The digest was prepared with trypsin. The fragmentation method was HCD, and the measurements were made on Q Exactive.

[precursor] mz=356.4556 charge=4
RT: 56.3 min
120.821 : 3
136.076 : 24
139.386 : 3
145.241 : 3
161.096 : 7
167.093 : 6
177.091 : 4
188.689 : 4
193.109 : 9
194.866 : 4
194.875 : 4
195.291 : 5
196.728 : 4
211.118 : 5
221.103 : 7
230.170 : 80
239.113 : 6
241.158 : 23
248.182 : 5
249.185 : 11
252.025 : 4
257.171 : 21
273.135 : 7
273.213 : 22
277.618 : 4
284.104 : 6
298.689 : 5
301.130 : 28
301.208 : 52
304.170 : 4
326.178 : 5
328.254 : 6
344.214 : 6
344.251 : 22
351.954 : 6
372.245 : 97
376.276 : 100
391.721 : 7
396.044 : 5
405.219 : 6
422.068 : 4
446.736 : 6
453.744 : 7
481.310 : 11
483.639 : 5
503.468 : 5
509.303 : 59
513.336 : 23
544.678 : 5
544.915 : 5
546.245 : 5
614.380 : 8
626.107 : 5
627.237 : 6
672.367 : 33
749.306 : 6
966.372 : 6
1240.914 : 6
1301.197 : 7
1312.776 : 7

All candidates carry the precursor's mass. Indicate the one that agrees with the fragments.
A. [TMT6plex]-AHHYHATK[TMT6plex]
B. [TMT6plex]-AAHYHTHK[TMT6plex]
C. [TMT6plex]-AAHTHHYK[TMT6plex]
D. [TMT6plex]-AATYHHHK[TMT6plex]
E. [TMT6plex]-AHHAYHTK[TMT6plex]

B, peptide [TMT6plex]-AAHYHTHK[TMT6plex].

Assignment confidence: 99%
Assigned peaks: Y immonium 136.076, int HT-CO 211.118, int HT-H2O 221.103, whole tag 230.170, int HT 239.113, y2++ 257.171, int HY-CO 273.135, a1 273.213, y3-H2O++ 298.689, int HY 301.130, b1 301.208, a2 344.251, parent-H2O++++ 351.954, b2 372.245, y1 376.276, b5++ 405.219, b6-H2O++ 446.736, a3 481.310, b3 509.303, y2 513.336, y3 614.380, b4 672.367